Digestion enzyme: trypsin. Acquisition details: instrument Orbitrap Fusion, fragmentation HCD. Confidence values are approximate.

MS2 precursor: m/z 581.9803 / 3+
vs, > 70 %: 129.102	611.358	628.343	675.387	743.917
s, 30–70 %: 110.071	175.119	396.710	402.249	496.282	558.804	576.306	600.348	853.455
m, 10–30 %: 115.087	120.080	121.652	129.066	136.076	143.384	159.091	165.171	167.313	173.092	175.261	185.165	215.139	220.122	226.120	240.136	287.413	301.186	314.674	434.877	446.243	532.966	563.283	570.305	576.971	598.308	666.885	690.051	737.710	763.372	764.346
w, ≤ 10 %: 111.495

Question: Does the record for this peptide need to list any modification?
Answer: Yes, list acetylation on the N-terminus.

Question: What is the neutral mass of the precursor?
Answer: Multiplying (m/z − 1.00728) by 3 gives a neutral mass of 1742.919 Da.

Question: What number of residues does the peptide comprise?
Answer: It contains 15 residues.

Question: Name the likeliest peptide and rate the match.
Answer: (+42.01)-SQHQLRVPQPEGLGR [99%]

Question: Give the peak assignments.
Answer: 628.343 = y6, 743.917 = y13++, 675.387 = y12++, 611.358 = y11++, 396.710 = b6++, 110.071 = immonium H, 576.306 = p-NH3+++, 496.282 = y13+++, 175.119 = y1, 558.804 = b9++, 853.455 = y8, 402.249 = y4, 226.120 = PQ internal, 314.674 = y6++, 446.243 = b7++